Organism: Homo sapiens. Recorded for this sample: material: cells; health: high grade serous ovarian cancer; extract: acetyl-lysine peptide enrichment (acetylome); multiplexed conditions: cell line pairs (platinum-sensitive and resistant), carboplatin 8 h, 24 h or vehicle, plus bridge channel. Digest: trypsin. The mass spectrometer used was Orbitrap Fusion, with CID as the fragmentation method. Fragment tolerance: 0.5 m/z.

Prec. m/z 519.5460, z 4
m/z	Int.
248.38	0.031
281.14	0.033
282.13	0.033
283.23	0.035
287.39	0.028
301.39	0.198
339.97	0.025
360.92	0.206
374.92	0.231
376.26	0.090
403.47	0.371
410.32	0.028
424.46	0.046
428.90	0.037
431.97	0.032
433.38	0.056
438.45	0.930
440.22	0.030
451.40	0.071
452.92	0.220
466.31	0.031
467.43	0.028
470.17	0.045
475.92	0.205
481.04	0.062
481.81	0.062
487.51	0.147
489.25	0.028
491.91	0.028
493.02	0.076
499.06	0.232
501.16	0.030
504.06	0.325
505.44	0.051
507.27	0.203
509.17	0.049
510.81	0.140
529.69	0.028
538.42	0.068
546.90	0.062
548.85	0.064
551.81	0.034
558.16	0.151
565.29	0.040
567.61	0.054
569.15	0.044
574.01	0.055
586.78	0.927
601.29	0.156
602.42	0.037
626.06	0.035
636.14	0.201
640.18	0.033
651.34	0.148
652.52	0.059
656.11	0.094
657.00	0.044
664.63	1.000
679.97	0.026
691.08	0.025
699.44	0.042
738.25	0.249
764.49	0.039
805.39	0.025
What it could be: {"[TMT6plex]-AHYFGVGGGVHLFQK[TMT6plex]": "very strong"}
Molecular formula: C93[13C]8H149N23[15N]2O22
Intensity explained: 56%
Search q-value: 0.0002
From protein: Histidine protein methyltransferase 1 homolog (METTL18, O95568)
Measured neutral mass: 2074.155 Da
Stretches of unproven order: A1-Y3, G8-H11
Interpreted peaks:
* 664.63 = y11²⁺
* 586.78 = y9²⁺
* 403.47 = b5²⁺
* 504.06 = y2
* 738.25 = y12²⁺
* 374.92 = b4²⁺
* 452.92 = b6²⁺
* 475.92 = b12³⁺
* 636.14 = y10²⁺
* 301.39 = b3²⁺ or b1
* 601.29 = b3
* 558.16 = y8²⁺
* 651.34 = y3
* 376.26 = y1
* 652.52 = y3 13C
* 764.49 = y4
* 602.42 = b3 13C
* 805.39 = b5